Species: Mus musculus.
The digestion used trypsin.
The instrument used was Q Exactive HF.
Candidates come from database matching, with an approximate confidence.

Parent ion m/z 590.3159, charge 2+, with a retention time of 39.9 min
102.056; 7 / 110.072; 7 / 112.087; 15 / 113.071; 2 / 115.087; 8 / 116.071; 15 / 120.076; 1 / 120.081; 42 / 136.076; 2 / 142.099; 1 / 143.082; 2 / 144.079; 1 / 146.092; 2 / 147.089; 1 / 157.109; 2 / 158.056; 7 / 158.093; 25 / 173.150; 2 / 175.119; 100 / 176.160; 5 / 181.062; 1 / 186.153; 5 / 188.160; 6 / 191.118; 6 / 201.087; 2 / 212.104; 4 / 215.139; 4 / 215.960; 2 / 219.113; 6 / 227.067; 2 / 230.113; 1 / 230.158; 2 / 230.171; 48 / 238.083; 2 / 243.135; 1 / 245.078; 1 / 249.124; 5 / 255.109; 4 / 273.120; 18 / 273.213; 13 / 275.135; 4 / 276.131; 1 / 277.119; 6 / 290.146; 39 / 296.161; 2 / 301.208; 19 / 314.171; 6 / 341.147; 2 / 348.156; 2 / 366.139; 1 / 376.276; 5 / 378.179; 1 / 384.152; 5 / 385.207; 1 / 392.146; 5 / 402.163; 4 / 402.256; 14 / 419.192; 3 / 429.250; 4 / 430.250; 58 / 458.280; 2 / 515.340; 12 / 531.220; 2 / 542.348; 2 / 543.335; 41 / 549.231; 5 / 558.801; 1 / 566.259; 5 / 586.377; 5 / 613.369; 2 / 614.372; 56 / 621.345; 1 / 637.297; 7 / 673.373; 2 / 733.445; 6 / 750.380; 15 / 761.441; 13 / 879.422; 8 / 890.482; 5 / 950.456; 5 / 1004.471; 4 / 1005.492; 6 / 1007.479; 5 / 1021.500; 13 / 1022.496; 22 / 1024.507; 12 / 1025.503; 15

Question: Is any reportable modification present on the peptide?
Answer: Yes, it has a TMT 6/10/11-plex tag on the N-terminus.

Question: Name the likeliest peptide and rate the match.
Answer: [TMT6plex]-AEIAFEDR - 99%

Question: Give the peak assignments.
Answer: immonium E at 102.056, immonium R-NH3 at 112.087, immonium F at 120.081, y1-H2O at 157.109, y1-NH3 at 158.093, y1 at 175.119, int(AF-CO) at 191.118, int(EI-CO) at 215.139, int(AF) at 219.113, int(ED-H2O) at 227.067, cleaved tag at 230.171, int(EI) at 243.135, int(ED) at 245.078, int(FE-CO) at 249.124, y2-NH3 at 273.120, a1 at 273.213, int(FE) at 277.119, y2 at 290.146, int(EIA-H2O) at 296.161, b1 at 301.208, int(EIA) at 314.171, int(AFE) at 348.156, int(FED) at 392.146, y3-NH3 at 402.163, a2 at 402.256, y3 at 419.192, b2 at 430.250, a3 at 515.340, b3 at 543.335, y4-NH3 at 549.231, y4 at 566.259, a4 at 586.377, b4 at 614.372, y5 at 637.297, a5 at 733.445, y6 at 750.380, b5 at 761.441, y7 at 879.422, b6 at 890.482

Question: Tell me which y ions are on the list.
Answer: y1, y2, y3, y4, y5, y6 and y7.

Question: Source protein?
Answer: Filamin-C (Flnc, Q8VHX6), residues 2358 to 2365.

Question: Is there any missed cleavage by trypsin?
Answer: Count: 0.